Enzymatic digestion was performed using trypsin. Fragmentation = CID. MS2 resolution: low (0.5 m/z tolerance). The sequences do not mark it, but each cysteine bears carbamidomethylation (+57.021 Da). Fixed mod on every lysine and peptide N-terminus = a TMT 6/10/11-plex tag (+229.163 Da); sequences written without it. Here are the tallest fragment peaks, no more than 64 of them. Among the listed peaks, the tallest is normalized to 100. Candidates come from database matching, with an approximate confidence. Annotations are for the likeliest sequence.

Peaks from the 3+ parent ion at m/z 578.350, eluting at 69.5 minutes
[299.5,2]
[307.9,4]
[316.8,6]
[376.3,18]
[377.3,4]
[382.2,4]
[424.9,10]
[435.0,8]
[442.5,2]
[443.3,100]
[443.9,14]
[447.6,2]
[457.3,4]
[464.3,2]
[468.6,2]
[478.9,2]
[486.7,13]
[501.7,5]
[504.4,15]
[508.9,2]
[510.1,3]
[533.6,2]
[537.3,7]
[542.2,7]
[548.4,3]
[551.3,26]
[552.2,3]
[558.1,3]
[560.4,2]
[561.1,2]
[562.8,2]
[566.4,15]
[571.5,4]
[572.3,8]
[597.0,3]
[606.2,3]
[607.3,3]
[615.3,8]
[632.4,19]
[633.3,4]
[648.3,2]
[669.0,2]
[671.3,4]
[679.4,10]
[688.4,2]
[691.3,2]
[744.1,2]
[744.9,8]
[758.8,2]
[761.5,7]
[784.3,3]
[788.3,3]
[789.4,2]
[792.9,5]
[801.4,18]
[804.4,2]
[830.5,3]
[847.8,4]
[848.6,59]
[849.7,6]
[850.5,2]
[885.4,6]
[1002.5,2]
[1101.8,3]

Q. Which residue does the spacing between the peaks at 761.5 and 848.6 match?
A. Subtraction gives 87.1, which matches the residue mass of serine (S) (87.0).

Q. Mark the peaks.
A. 376.3 is y1 | 504.4 is y2 | 632.4 is y3 | 443.3 is y6^2+ | 486.7 is y7^2+ | 761.5 is b5 | 848.6 is b6 | 424.9 is b6^2+ | 1101.8 is b9 | 551.3 is b9^2+ | 830.5 is b6-18 | 633.3 is y3 iso1 | 849.7 is b6 iso1

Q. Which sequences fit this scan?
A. FALSLSPGVQQK
Reliability: 0.99

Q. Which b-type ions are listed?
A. b5, b6 and b9.

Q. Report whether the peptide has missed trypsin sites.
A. No.

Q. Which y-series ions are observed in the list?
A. y1, y2, y3, y6 and y7.